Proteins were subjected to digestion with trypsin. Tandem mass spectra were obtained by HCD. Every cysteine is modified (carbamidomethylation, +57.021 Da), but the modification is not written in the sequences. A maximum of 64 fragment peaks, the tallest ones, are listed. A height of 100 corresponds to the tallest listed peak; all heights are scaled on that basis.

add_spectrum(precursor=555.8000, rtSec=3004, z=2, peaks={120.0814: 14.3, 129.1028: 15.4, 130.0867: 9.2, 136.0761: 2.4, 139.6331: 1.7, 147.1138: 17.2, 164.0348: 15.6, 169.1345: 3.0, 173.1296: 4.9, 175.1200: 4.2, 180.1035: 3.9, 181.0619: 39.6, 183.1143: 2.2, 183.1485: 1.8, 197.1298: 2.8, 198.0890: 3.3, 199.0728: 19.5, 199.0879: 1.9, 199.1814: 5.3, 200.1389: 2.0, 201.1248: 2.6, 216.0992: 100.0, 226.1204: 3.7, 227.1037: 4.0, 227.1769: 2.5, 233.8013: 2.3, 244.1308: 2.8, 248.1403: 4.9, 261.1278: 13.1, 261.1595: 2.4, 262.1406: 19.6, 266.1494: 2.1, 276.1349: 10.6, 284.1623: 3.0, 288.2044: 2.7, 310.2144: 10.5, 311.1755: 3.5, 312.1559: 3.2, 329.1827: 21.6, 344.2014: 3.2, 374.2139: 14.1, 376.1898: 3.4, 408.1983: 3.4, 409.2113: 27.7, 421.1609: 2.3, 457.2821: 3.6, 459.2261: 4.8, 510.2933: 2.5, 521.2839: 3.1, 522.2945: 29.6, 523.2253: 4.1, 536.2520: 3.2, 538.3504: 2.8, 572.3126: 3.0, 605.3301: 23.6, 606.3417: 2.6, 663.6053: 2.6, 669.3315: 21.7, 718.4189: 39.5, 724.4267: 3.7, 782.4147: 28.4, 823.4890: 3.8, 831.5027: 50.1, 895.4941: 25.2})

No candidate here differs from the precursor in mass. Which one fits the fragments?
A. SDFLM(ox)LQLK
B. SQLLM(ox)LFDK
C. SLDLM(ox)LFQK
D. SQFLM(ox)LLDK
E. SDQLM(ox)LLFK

Pick B, SQLLM(ox)LFDK. Compare the matched b and y ions: 1 for A, 9 for B, 2 for C, 4 for D and 1 for E.

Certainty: 0.99
Explained peaks: b2 (216.0992), y7-CH4SO (831.5027), y6-CH4SO (718.4189), y4 (522.2945), y6 (782.4147), y3 (409.2113), y7 (895.4941), y5-CH4SO (605.3301), y5 (669.3315), b3 (329.1827), y2 (262.1406), b2-NH3 (199.0728), y1 (147.1138), y1-H2O (129.1028), imm(F) (120.0814), internal LLM(ox) (374.2139), internal LM(ox) (261.1278), y1-NH3 (130.0867), internal LL-CO (199.1814), internal M(ox)LFD (523.2253), b3-H2O (311.1755), internal LFD (376.1898), internal M(ox)LF (408.1983), b2-H2O (198.0890), b3-NH3 (312.1559), internal LM(ox)LF (521.2839), y2-H2O (244.1308), internal LL (227.1769), internal LF (261.1595)